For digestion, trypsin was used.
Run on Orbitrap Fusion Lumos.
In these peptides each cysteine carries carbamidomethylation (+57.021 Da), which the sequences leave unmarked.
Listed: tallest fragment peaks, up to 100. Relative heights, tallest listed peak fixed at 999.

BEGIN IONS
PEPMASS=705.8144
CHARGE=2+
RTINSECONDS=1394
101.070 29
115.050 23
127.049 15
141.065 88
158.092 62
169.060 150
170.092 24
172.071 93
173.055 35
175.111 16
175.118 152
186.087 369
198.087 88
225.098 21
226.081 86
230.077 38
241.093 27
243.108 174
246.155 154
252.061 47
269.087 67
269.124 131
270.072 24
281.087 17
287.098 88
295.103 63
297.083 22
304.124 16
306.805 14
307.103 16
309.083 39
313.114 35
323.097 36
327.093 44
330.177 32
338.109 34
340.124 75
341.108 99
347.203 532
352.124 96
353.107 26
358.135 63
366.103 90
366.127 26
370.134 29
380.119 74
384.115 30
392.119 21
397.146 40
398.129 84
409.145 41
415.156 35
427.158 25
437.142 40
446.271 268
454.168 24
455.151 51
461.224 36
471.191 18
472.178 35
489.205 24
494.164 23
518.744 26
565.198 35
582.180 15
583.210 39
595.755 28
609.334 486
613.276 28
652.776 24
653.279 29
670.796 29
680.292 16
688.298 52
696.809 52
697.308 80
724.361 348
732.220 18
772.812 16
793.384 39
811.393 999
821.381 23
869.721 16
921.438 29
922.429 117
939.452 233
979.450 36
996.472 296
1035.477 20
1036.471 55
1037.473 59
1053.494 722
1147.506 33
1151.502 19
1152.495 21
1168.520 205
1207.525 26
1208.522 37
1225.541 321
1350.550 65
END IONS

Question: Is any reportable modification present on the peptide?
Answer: Negative.

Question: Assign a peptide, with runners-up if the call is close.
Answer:
1) ANGDGGQSDYVTAR: very strong

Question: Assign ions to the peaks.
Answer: 101.07 is Q immonium, 115.05 is GG internal, 158.09 is a2+, 169.06 is b2-NH3+, 172.07 is NG internal, 173.06 is GD internal, 175.12 is y1+, 186.09 is b2+, 225.10 is b3-H2O+, 226.08 is b3-NH3+, 230.08 is GDG internal, 243.11 is b3+, 246.16 is y2+, 287.10 is NGD internal, 330.18 is y3-NH3+, 340.12 is b4-H2O+, 341.11 is b4-NH3+, 347.20 is y3+, 358.14 is b4+, 366.13 is SDY internal, 397.15 is b5-H2O+, 398.13 is b5-NH3+, 415.16 is b5+, 446.27 is y4+, 454.17 is b6-H2O+, 455.15 is b6-NH3+, 461.22 is y8-H2O++, 472.18 is b6+, 583.21 is b7-NH3+, 609.33 is y5+, 613.28 is y12++, 696.81 is prec-H2O++, 697.31 is prec-NH3++, 724.36 is y6+, 793.38 is y7-H2O+, 811.39 is y7+, 921.44 is y8-H2O+, 922.43 is y8-NH3+, 939.45 is y8+, 979.45 is y9-NH3+, 996.47 is y9+, 1035.48 is y10-H2O+, 1036.47 is y10-NH3+, 1037.47 is y10-NH3+ iso1, 1053.49 is y10+, 1151.50 is y11-NH3+, 1168.52 is y11+, 1207.53 is y12-H2O+, 1208.52 is y12-NH3+, 1225.54 is y12+

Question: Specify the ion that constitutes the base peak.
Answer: m/z 811.393 is y7+: the last 7 residues (SDYVTAR), charge 1+.

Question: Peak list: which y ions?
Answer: y1, y2, y3, y4, y5, y6, y7, y8, y9, y10, y11 and y12.